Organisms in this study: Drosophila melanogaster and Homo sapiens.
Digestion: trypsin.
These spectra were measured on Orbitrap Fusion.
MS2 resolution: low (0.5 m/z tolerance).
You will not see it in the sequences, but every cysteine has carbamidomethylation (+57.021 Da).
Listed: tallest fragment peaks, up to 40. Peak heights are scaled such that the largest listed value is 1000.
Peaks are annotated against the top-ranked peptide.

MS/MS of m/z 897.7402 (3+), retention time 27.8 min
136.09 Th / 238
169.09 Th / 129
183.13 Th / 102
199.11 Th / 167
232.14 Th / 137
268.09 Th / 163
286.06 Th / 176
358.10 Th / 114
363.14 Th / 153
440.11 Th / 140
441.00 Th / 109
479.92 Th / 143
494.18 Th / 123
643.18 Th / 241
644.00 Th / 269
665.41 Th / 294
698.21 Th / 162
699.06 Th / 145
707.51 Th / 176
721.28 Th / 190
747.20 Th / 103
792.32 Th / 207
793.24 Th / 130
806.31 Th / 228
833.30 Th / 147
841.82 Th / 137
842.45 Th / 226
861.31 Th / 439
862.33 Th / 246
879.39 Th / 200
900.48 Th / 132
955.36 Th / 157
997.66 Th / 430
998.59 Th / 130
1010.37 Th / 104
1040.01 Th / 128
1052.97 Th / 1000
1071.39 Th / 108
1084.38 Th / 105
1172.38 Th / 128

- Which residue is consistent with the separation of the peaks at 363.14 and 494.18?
  The residue matching the gap of 131.04 is methionine (M), residue mass 131.04.

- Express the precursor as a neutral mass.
  2690.199 Da, from (m/z − 1.00728) × 3.

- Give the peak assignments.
  136.09 Y immonium | 363.14 y3 | 479.92 b9++ | 494.18 y4 | 665.41 b12++ | 698.21 b7 | 721.28 y6 | 747.20 b13++ | 792.32 y7 | 793.24 y7 iso1 | 833.30 a8 | 861.31 b8 | 862.33 b8 iso1 | 955.36 y8 | 997.66 y16++ | 1071.39 b10 | 1084.38 y9

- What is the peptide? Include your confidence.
  RPDGTGNYPLEEYDEYANLMSTR, probability 99%

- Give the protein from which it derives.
  Protein associated with topo II related - 1, isoform A (Patr-1, Q9VEN9, Drosophila melanogaster), residues 487 to 509; it is shared, with other genes numbering 1.

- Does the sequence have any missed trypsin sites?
  Zero missed sites.